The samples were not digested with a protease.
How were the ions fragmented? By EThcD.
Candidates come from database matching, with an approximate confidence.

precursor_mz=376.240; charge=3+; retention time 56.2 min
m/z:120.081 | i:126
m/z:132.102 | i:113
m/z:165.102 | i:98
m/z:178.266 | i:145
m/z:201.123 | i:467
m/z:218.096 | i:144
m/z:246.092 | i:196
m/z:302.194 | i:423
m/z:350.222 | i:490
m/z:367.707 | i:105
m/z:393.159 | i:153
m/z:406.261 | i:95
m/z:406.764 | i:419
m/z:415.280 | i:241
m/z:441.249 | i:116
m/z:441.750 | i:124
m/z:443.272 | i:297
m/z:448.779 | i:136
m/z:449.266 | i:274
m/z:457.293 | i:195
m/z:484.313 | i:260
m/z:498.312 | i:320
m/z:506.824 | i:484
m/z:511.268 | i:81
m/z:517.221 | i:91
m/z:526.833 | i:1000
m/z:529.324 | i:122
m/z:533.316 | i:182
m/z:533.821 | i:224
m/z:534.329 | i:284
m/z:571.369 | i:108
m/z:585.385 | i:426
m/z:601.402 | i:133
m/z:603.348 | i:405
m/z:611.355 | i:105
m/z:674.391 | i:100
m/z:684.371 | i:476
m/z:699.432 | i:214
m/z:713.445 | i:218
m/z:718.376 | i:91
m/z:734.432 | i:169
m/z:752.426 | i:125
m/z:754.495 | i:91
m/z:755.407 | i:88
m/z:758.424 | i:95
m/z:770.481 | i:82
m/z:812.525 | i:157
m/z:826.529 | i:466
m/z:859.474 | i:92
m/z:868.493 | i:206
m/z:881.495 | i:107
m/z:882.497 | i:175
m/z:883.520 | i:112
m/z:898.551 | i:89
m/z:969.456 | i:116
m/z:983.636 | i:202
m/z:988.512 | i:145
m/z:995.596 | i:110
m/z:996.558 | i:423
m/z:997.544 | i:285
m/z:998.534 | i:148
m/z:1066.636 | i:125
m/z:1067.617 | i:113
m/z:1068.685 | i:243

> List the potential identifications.
QRLQRLTVL, 99%

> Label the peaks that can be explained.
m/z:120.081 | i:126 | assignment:?
m/z:132.102 | i:113 | assignment:y1
m/z:165.102 | i:98 | assignment:?
m/z:178.266 | i:145 | assignment:?
m/z:201.123 | i:467 | assignment:?
m/z:218.096 | i:144 | assignment:?
m/z:246.092 | i:196 | assignment:?
m/z:302.194 | i:423 | assignment:c2
m/z:350.222 | i:490 | assignment:c5²⁺
m/z:367.707 | i:105 | assignment:?
m/z:393.159 | i:153 | assignment:?
m/z:406.261 | i:95 | assignment:?
m/z:406.764 | i:419 | assignment:c6²⁺
m/z:415.280 | i:241 | assignment:c3
m/z:441.249 | i:116 | assignment:?
m/z:441.750 | i:124 | assignment:?
m/z:443.272 | i:297 | assignment:?
m/z:448.779 | i:136 | assignment:b7²⁺
m/z:449.266 | i:274 | assignment:?
m/z:457.293 | i:195 | assignment:c7²⁺
m/z:484.313 | i:260 | assignment:?
m/z:498.312 | i:320 | assignment:b8²⁺
m/z:506.824 | i:484 | assignment:c8²⁺
m/z:511.268 | i:81 | assignment:?
m/z:517.221 | i:91 | assignment:?
m/z:526.833 | i:1000 | assignment:?
m/z:529.324 | i:122 | assignment:?
m/z:533.316 | i:182 | assignment:?
m/z:533.821 | i:224 | assignment:?
m/z:534.329 | i:284 | assignment:?
m/z:571.369 | i:108 | assignment:?
m/z:585.385 | i:426 | assignment:z5
m/z:601.402 | i:133 | assignment:y5
m/z:603.348 | i:405 | assignment:?
m/z:611.355 | i:105 | assignment:?
m/z:674.391 | i:100 | assignment:?
m/z:684.371 | i:476 | assignment:?
m/z:699.432 | i:214 | assignment:c5
m/z:713.445 | i:218 | assignment:z6
m/z:718.376 | i:91 | assignment:?
m/z:734.432 | i:169 | assignment:?
m/z:752.426 | i:125 | assignment:?
m/z:754.495 | i:91 | assignment:?
m/z:755.407 | i:88 | assignment:?
m/z:758.424 | i:95 | assignment:?
m/z:770.481 | i:82 | assignment:?
m/z:812.525 | i:157 | assignment:c6
m/z:826.529 | i:466 | assignment:z7
m/z:859.474 | i:92 | assignment:?
m/z:868.493 | i:206 | assignment:?
m/z:881.495 | i:107 | assignment:?
m/z:882.497 | i:175 | assignment:?
m/z:883.520 | i:112 | assignment:?
m/z:898.551 | i:89 | assignment:?
m/z:969.456 | i:116 | assignment:?
m/z:983.636 | i:202 | assignment:z8+H
m/z:988.512 | i:145 | assignment:?
m/z:995.596 | i:110 | assignment:b8
m/z:996.558 | i:423 | assignment:?
m/z:997.544 | i:285 | assignment:?
m/z:998.534 | i:148 | assignment:?
m/z:1066.636 | i:125 | assignment:?
m/z:1067.617 | i:113 | assignment:?
m/z:1068.685 | i:243 | assignment:?

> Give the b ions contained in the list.
b7 and b8.